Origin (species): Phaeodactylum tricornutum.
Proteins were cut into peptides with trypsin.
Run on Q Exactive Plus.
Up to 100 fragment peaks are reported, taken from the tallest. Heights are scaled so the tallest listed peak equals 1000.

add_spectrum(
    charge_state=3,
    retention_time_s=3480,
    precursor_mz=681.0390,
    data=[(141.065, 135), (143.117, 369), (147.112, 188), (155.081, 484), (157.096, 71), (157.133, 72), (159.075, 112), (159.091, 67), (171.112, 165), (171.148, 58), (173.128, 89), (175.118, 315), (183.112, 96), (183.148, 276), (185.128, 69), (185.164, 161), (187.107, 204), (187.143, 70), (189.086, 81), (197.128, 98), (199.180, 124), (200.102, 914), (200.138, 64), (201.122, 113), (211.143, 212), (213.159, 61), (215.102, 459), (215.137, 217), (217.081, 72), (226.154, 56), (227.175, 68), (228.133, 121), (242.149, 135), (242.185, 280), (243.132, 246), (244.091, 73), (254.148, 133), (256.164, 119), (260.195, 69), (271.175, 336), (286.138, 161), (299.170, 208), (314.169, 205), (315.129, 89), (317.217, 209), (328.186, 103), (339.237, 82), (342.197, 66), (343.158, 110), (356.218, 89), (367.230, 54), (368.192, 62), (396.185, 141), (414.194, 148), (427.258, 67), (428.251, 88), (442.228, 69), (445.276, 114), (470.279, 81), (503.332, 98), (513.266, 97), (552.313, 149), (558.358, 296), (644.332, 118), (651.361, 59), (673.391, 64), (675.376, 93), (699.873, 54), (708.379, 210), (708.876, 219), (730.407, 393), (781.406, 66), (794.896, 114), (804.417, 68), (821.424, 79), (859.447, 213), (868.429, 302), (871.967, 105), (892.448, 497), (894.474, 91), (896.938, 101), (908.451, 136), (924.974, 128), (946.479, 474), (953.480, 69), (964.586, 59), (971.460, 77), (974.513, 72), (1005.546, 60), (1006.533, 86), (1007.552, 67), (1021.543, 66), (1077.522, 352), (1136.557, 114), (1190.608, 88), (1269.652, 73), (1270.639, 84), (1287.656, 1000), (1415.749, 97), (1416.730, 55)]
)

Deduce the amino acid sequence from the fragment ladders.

Precursor m/z 681.0390 at 3+ works out to 2040.095 Da neutral mass.

y ions in order from the C-terminus, measured from water plus a proton (19.018):
y1 147.112: +128.094 = K
y2 260.195: +113.083 = L/I
y3 317.217: +57.022 = G
y4 445.276: +128.059 = Q
y5 558.358: +113.082 = L/I
y6 673.391: +115.033 = D
y7 730.407: +57.016 = G
y8 859.447: +129.040 = E
y9 946.479: +87.032 = S
y10 1077.522: +131.043 = M
y11 1190.608: +113.086 = L/I
y12 1287.656: +97.048 = P
y13 1415.749: +128.093 = K
Spacing between the final y ion and MH+: 625.35 = an unread stretch

b series from the N-terminal end, starting value H+ (1.007):
b 200.102: +199.095 = a gap that fits A + Q (order open)
b 299.170: +99.068 = V
b 414.194: +115.024 = D
b 513.266: +99.072 = V
b 964.586: +451.320 = an unread stretch

Given the precursor mass, the b ion at 513.266 and the y ion at 1415.749 break bonds that are 113.09 apart: L/I

Combined: {199.095}VDVLKPLMSEGDLQGLK. These steps give only the mass of each gap. Leu and Ile weigh the same, so both are written L.

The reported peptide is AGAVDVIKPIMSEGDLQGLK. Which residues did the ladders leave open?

AGA accounts for the 199.095 gap (calc. 199.096).
Calculated mass 2040.093 Da; observed 2040.095 Da.

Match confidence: very strong, 99%
Peaks accounted for:
1287.66  y12
200.10  b3
946.48  y9
730.41  y7
1077.52  y10
271.18  a4
558.36  y5
242.19  y2-18
708.88  y13(2+) M+1
859.45  y8
708.38  y13(2+)
317.22  y3
299.17  b4
314.17  internal VDV
147.11  y1
286.14  internal AVD
414.19  b5
396.19  b5-18
228.13  internal GAV
644.33  y12(2+)
445.28  y4
343.16  internal GAVD
871.97  y16(2+)
328.19  internal DVI
1415.75  y13
513.27  b6
1190.61  y11
428.25  y4-17
1270.64  y12-17
339.24  internal IKP
470.28  internal KPIM
1269.65  y12-18
260.20  y2
673.39  y6
964.59  b10